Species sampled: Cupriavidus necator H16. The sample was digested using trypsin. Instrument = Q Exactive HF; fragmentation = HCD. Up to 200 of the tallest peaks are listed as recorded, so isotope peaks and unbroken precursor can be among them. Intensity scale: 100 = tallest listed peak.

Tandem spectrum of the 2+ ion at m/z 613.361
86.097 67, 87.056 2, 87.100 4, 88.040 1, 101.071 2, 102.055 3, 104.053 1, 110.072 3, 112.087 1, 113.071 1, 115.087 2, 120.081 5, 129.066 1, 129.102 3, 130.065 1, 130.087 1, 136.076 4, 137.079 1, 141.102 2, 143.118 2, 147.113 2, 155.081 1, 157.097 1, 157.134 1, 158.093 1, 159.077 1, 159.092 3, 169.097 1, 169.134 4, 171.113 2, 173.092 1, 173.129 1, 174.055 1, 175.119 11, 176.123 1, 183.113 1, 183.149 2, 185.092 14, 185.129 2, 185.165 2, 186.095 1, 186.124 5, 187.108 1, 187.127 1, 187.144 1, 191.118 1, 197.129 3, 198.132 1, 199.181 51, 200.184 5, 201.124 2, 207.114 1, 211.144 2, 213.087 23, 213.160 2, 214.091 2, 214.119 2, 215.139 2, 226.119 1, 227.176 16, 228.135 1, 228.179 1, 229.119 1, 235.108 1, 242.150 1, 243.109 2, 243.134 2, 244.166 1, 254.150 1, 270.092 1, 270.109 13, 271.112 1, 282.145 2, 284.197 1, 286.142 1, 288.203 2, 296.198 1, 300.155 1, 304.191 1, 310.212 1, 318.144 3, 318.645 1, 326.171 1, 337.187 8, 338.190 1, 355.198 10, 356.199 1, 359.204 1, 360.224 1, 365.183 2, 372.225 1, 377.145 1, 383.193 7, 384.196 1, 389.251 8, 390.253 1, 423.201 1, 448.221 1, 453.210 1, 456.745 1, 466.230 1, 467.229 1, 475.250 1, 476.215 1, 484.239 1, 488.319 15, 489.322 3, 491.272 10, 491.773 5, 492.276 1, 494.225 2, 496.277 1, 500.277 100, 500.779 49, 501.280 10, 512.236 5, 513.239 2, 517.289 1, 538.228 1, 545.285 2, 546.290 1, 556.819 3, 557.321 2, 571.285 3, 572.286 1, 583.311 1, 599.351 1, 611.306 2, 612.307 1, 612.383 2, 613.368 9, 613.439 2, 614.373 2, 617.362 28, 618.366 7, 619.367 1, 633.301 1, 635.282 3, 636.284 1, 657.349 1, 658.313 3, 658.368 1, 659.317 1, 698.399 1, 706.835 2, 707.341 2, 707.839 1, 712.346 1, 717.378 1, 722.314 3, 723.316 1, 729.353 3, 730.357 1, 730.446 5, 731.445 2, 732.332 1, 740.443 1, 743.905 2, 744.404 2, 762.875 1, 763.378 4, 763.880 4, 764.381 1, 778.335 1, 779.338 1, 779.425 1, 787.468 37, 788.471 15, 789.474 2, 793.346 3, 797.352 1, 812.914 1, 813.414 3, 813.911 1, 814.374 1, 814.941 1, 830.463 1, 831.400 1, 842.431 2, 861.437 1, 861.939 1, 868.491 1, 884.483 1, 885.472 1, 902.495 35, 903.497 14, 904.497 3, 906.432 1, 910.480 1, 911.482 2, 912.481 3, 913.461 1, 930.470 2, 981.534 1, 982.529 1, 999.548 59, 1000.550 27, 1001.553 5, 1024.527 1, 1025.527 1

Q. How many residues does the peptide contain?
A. Residues: 11.

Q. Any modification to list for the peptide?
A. No reportable modification.

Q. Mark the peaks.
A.
ion	m/z
imm. L/I	86.097
imm. L/I M+1	87.100
imm. D	88.040
imm. E	102.055
imm. R-NH3	112.087
int. GL-CO	143.118
y1-NH3	158.093
int. GL	171.113
int. VT-CO	173.129
y1	175.119
y1 M+1	176.123
int. VT-H2O	183.113
int. LP-CO	183.149
int. PD-CO	185.092
int. PD-CO M+1	186.095
int. TL-CO	187.144
int. TL-H2O	197.129
int. TL-H2O M+1	198.132
a2	199.181
a2 M+1	200.184
int. VT	201.124
int. LP	211.144
int. PD	213.087
int. PD M+1	214.091
int. TL	215.139
b2	227.176
b2 M+1	228.179
int. EV	229.119
int. LE	243.134
int. PDG	270.109
int. PDG M+1	271.112
int. GLE-H2O	282.145
int. DGL	286.142
y2	288.203
int. GLE	300.155
int. LPD	326.171
y3-NH3	372.225
int. LPDG	383.193
int. LPDG M+1	384.196
y3	389.251
y3 M+1	390.253
y4	488.319
y4 M+1	489.322
y9-H2O^2	491.272
y9-H2O^2 M+1	491.773
y9-H2O^2 M+2	492.276
b5	496.277
y9^2	500.277
y9^2 M+1	500.779
y9^2 M+2	501.280
int. PDGLE	512.236
int. PDGLE M+1	513.239
y10^2	556.819
y10^2 M+1	557.321
y5-H2O	599.351
int. PDGLEV	611.306
int. PDGLEV M+1	612.307
y5	617.362
y5 M+1	618.366
y5 M+2	619.367
y6	730.446
y6 M+1	731.445
y7	787.468
y7 M+1	788.471
y7 M+2	789.474
y8-H2O	884.483
y8-NH3	885.472
y8	902.495
y8 M+1	903.497
y8 M+2	904.497
y9-H2O	981.534
y9-H2O M+1	982.529
y9	999.548
y9 M+1	1000.550
y9 M+2	1001.553

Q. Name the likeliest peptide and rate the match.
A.
1. LLPDGLEVTLR (confidence 0.99)

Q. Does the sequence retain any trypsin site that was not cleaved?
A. No site was missed.

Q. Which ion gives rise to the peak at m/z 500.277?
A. It is y9^2 at m/z 500.277: the last 9 residues (PDGLEVTLR), charge 2+.